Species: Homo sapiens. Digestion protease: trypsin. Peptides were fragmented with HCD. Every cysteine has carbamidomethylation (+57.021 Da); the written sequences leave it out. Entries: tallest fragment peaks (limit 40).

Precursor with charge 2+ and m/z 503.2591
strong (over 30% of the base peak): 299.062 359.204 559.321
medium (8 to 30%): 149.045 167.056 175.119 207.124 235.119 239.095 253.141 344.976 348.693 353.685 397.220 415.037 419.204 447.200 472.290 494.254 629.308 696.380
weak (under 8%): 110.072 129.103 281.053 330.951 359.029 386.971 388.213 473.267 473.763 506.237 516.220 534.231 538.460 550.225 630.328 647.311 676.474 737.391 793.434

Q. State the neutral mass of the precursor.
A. Neutral mass: 1004.504 Da; formula: (m/z − 1.00728) × 2.

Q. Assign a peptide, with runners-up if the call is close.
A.
#1 [-17.0265]-QTPHSLPSR 99%

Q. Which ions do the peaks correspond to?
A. {"y1 +R": 175.119, "y3 +PS": 359.204, "y4 +L": 472.290, "y5 +S": 559.321, "y6 +H": 696.380, "y6²⁺": 348.693, "y7 +P": 793.434, "y7²⁺": 397.220, "b4": 447.200, "b5 +S": 534.231, "b6 +L": 647.311, "y7-H2O²⁺": 388.213, "b5-H2O": 516.220, "b6-H2O": 629.308, "a4": 419.204, "a5": 506.237, "prec-H2O²⁺": 494.254, "internal PH-CO": 207.124, "internal PH": 235.119, "immonium H": 110.072}

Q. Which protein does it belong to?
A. Storkhead-box protein 1 (STOX1, Q6ZVD7), residues 636 to 644.

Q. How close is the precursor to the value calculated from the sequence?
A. The calculated value is m/z 503.2592, and the resulting error is -0.3 ppm.

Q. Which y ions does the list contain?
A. y1, y3, y4, y5, y6 and y7.

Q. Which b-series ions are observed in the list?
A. b4, b5 and b6.